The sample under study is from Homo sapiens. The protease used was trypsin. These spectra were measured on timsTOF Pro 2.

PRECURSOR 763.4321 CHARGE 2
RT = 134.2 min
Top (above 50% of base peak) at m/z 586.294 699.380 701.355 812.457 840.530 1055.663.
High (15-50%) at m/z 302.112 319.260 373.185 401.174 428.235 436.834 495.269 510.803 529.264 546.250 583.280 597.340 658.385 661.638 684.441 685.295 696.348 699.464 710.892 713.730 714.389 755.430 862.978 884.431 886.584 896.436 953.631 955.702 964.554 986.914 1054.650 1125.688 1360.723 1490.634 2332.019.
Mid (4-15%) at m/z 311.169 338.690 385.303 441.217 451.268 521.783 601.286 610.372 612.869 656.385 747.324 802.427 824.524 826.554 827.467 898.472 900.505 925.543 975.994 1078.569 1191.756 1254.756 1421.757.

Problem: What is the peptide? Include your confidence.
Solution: DWVSLLILGPQER
Match probability: 0.90

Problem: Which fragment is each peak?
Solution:
529.264: y4
586.294: y5
699.380: y6
812.457: y7
925.543: y8
612.869: y11^2
302.112: b2
401.174: b3
714.389: b6
827.467: b7
583.280: b5-H2O
373.185: a3